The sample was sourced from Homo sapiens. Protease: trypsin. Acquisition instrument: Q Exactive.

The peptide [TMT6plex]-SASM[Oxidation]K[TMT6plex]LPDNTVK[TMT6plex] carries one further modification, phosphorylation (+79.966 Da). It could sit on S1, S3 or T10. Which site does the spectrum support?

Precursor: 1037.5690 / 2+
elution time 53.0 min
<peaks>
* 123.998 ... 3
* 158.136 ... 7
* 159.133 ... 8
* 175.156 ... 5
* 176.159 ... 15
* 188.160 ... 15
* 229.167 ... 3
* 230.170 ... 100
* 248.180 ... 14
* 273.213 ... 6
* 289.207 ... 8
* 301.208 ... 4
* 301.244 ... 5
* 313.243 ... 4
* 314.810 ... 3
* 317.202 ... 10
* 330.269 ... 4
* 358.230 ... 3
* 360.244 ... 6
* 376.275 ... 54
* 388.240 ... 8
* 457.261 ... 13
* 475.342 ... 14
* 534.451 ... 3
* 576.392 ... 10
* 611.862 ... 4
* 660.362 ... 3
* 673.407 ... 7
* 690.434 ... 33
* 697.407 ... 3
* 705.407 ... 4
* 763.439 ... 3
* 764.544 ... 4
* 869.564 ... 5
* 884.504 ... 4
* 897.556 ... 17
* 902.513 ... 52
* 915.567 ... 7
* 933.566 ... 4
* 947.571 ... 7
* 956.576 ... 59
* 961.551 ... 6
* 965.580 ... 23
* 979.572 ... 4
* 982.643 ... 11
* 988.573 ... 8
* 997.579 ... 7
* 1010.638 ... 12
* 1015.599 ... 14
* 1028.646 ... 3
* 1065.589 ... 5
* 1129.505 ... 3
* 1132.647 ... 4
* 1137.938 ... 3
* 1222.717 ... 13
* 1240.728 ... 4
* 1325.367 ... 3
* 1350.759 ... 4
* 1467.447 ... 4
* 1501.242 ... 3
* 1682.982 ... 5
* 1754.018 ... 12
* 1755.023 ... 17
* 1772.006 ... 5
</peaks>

The modification resides on S3; written in full, [TMT6plex]-SAS[Phospho]M[Oxidation]K[TMT6plex]LPDNTVK[TMT6plex]. There is a fit between b(1)+ at 317.202 and b(2)+ at 388.240 and S3, and none between b(1)+ at 317.202 and b(2)+ at 388.240 and S1. The fragment evidence, y(4)+ at 690.434, y(6)+ at 902.513 and y(7)+ at 1015.599, agrees with S3 but not with T10.

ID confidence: high
Peak labels: 230.17 -> tag ion | 376.28 -> y(1)+ | 902.51 -> y(6)+ | 690.43 -> y(4)+ | 475.34 -> y(2)+ | 1015.60 -> y(7)+ | 457.26 -> b(3)-H3PO4+ | 576.39 -> y(3)+ | 317.20 -> b(1)+ | 988.57 -> prec-H3PO4++ | 388.24 -> b(2)+ | 289.21 -> a(1)+ | 997.58 -> y(7)-H2O+ | 673.41 -> y(4)-NH3+ | 360.24 -> a(2)+ | 961.55 -> b(5)-H3PO4+ | 884.50 -> y(6)-H2O+